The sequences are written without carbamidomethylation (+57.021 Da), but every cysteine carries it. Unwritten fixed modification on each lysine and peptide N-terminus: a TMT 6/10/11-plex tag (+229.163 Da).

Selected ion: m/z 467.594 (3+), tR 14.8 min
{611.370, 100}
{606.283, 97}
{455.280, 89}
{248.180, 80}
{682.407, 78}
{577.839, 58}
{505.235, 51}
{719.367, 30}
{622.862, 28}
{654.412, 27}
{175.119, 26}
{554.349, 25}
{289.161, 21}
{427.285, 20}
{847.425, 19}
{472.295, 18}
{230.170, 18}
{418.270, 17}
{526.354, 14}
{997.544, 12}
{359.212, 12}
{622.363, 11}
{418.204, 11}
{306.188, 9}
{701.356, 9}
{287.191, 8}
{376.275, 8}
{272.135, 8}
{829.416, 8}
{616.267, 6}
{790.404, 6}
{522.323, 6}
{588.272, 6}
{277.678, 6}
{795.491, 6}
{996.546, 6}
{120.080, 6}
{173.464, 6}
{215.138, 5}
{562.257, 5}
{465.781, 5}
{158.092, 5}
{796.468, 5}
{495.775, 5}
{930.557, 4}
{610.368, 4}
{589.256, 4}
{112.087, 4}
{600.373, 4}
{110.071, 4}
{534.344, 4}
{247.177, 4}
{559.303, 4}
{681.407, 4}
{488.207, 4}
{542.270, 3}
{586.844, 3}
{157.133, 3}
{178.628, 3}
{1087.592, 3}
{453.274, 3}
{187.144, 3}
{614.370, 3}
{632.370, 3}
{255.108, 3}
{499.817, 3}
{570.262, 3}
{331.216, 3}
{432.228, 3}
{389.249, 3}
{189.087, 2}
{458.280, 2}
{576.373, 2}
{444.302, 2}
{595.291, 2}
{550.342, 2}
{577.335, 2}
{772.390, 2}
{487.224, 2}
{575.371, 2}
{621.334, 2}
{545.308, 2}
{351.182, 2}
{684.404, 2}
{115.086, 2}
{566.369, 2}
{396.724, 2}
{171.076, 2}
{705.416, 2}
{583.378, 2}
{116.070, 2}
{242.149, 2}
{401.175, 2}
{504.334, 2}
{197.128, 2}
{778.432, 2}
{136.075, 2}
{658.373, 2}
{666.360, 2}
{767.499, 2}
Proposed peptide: GPAVGALTSENR, 99%
Formula: C56[13C]4H102N17[15N]O20
Theoretical neutral mass: 1399.7622 Da
Matched intensity: 63%
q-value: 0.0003
Protein match: Carnitine O-acetyltransferase, mitochondrial (CTHT_0034140, G0S646)
Order not fixed by the main ion series: P2-A3
Peak assignments:
ion	m/z
Imm-R-NH3	112.087
y1-NH3	158.092
TS-H2O internal	171.076
y1	175.119
LT-CO internal	187.144
TS internal	189.087
LT-H2O internal	197.128
LT internal	215.138
whole tag	230.170
GAL internal	242.149
y2-NH3	272.135
b1	287.191
y2	289.161
y6-H2O++	351.182
y3-NH3	401.175
y3	418.204
a3	427.285
b3	455.280
y4-H2O	487.224
y4-NH3	488.207
y4	505.235
a4	526.354
b4	554.349
a5	583.378
y5-H2O	588.272
y5-NH3	589.256
y5	606.283
b5	611.370
a6	654.412
b6	682.407
y6-H2O	701.356
y6	719.367
a7	767.499
y7-H2O	772.390
y7	790.404
b7	795.491
y8-H2O	829.416
y8	847.425

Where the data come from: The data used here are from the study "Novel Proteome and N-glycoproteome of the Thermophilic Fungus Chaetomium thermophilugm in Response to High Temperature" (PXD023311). The sample is from Thermochaetoides thermophila. Sample conditions: strain: CGMCC 3.17990; material: mycelium; medium: CCM medium; time: 3 days growth; temperature: 30, 50 and 55 °C mixed in one TMT set; fraction: 4. Proteolytic enzyme: trypsin. Precursors were fragmented using HCD; instrument: Q Exactive Plus.